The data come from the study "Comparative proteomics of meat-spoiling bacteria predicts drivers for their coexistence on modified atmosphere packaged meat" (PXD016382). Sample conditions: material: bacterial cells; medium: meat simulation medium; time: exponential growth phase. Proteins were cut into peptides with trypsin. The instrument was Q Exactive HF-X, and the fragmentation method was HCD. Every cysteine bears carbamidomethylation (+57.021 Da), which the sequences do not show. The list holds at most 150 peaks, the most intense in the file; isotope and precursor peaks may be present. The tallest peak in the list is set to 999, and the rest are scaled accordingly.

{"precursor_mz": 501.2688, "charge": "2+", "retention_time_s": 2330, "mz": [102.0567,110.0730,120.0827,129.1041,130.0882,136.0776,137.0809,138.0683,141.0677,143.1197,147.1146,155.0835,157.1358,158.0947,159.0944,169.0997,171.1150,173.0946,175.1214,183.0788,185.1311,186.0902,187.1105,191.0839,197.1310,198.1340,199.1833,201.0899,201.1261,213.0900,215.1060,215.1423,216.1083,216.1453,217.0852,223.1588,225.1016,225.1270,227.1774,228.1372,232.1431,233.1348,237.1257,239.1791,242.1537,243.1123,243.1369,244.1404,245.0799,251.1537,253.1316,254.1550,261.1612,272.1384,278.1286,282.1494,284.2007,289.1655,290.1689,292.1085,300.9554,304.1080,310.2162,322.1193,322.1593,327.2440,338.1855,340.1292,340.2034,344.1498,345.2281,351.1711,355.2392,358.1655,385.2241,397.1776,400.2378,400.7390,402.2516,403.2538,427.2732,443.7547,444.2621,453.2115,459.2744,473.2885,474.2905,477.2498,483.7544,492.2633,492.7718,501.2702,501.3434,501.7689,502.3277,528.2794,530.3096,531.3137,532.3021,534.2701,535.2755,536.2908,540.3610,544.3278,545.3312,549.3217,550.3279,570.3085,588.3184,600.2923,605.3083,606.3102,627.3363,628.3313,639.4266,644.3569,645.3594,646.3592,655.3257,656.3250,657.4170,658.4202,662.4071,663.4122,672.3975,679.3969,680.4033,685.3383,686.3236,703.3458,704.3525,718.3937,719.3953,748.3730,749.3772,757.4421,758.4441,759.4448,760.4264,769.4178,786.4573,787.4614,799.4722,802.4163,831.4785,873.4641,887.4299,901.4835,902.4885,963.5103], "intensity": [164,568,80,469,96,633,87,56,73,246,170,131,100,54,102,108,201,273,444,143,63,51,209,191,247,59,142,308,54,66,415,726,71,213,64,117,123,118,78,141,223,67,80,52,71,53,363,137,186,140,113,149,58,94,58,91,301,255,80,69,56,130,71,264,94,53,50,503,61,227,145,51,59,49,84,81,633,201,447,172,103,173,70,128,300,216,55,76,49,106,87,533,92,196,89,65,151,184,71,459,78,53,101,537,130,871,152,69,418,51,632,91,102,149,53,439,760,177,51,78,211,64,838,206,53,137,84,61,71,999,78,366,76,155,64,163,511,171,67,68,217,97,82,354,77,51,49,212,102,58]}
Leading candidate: DSHLFLNR (prob. 0.99)
Formula: C44H68N14O13
Precursor mass error: +14.0 ppm
Backbone bonds with an ion: 7 of 7
Protein's organism: Carnobacterium maltaromaticum
Stretches of unproven order: none
Annotation: y1 at 175.12; y2 at 289.17; y3 at 402.25; y4 at 549.32; y5 at 662.41; y6 at 799.47; y6^2 at 400.24; y7^2 at 443.75; b3 at 340.13; b4 at 453.21; y1-NH3 at 158.09; y2-NH3 at 272.14; y3-NH3 at 385.22; y4-H2O at 531.31; b3-H2O at 322.12; parent-H2O^2 at 492.26; parent^2 at 501.27; int(SHL) at 338.19; immonium H at 110.07; immonium F at 120.08; y2 isotope at 290.17; y6^2 isotope at 400.74; y3 isotope at 403.25; parent^2 isotope at 501.77; y4 isotope at 550.33; y5 isotope at 663.41
Likely interfering peptide: GIILAGGSGTR, charge 2, m/z 501.30; its peaks: b2 at 171.12; b3 at 284.20; y5 at 477.25; y6 at 534.27; y7 at 605.31; y8 at 718.39; y9 at 831.48